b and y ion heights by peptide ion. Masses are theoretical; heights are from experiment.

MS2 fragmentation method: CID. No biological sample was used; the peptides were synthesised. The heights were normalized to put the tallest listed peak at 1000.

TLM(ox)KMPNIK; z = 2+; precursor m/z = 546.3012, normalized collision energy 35
mz:215.139 int:103 b2,
mz:236.150 int:3 y4^2+,
mz:260.197 int:81 y2,
mz:311.159 int:2 b5^2+,
mz:359.685 int:6 b6^2+,
mz:362.174 int:80 b3,
mz:365.718 int:32 y6^2+,
mz:374.240 int:63 y3,
mz:416.706 int:100 b7^2+,
mz:439.235 int:1000 y7^2+,
mz:471.293 int:489 y4,
mz:473.248 int:88 b8^2+,
mz:490.269 int:124 b4,
mz:495.777 int:170 y8^2+,
mz:602.333 int:497 y5,
mz:621.310 int:211 b5,
mz:718.363 int:42 b6,
mz:730.428 int:413 y6,
mz:832.406 int:178 b7,
mz:877.463 int:358 y7,
mz:945.490 int:354 b8

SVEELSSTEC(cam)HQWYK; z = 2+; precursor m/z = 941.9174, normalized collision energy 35
mz:310.176 int:84 y2,
mz:316.150 int:37 b3,
mz:445.193 int:135 b4,
mz:496.255 int:225 y3,
mz:558.277 int:75 b5,
mz:576.251 int:21 y8^2+,
mz:624.314 int:169 y4,
mz:630.264 int:5 b11^2+,
mz:645.309 int:60 b6,
mz:663.283 int:41 y10^2+,
mz:694.293 int:6 b12^2+,
mz:719.825 int:189 y11^2+,
mz:732.341 int:14 b7,
mz:761.373 int:230 y5,
mz:784.346 int:182 y12^2+,
mz:787.333 int:21 b13^2+,
mz:833.389 int:30 b8,
mz:848.867 int:298 y13^2+,
mz:868.865 int:93 b14^2+,
mz:898.401 int:76 y14^2+,
mz:921.404 int:474 y6,
mz:962.431 int:21 b9,
mz:1050.446 int:335 y7,
mz:1122.462 int:34 b10,
mz:1151.494 int:411 y8,
mz:1238.526 int:697 y9,
mz:1259.521 int:217 b11,
mz:1325.558 int:1000 y10,
mz:1387.579 int:346 b12,
mz:1438.642 int:177 y11,
mz:1567.685 int:54 y12,
mz:1573.659 int:278 b13,
mz:1696.727 int:34 y13,
mz:1736.722 int:154 b14

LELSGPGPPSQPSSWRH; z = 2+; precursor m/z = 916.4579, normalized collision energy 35
mz:312.178 int:50 y2,
mz:356.218 int:11 b3,
mz:443.250 int:12 b4,
mz:492.736 int:12 y8^2+,
mz:498.257 int:46 y3,
mz:500.271 int:22 b5,
mz:541.262 int:21 y9^2+,
mz:585.289 int:84 y4,
mz:589.789 int:320 y10^2+,
mz:597.324 int:10 b6,
mz:618.299 int:84 y11^2+,
mz:654.346 int:63 b7,
mz:666.826 int:560 y12^2+,
mz:672.321 int:53 y5,
mz:695.337 int:413 y13^2+,
mz:738.853 int:319 y14^2+,
mz:751.398 int:103 b8,
mz:769.374 int:1000 y6,
mz:795.395 int:550 y15^2+,
mz:838.923 int:144 b16^2+,
mz:848.451 int:47 b9,
mz:859.916 int:85 y16^2+,
mz:897.433 int:114 y7,
mz:935.483 int:26 b10,
mz:984.465 int:49 y8,
mz:1063.542 int:208 b11,
mz:1081.517 int:145 y9,
mz:1160.595 int:48 b12,
mz:1178.570 int:456 y10,
mz:1235.592 int:69 y11,
mz:1247.627 int:22 b13,
mz:1332.644 int:211 y12,
mz:1334.659 int:39 b14,
mz:1389.666 int:73 y13,
mz:1476.698 int:37 y14,
mz:1520.738 int:21 b15,
mz:1589.782 int:13 y15,
mz:1676.839 int:118 b16

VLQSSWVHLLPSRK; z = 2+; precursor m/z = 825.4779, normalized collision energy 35
mz:303.214 int:10 y2,
mz:341.218 int:96 b3,
mz:390.246 int:47 y3,
mz:425.767 int:30 y7^2+,
mz:428.250 int:18 b4,
mz:469.248 int:135 b8^2+,
mz:487.299 int:890 y4,
mz:515.282 int:42 b5,
mz:568.340 int:51 y9^2+,
mz:582.332 int:58 b10^2+,
mz:600.383 int:550 y5,
mz:655.372 int:198 y11^2+,
mz:674.375 int:94 b12^2+,
mz:701.362 int:138 b6,
mz:713.467 int:316 y6,
mz:719.402 int:352 y12^2+,
mz:752.425 int:412 b13^2+,
mz:775.944 int:233 y13^2+,
mz:800.430 int:209 b7,
mz:850.526 int:641 y7,
mz:937.489 int:277 b8,
mz:949.594 int:264 y8,
mz:1050.573 int:741 b9,
mz:1135.673 int:184 y9,
mz:1163.657 int:1000 b10,
mz:1222.705 int:114 y10,
mz:1260.710 int:32 b11,
mz:1309.738 int:141 y11,
mz:1347.742 int:29 b12,
mz:1437.796 int:21 y12,
mz:1503.843 int:28 b13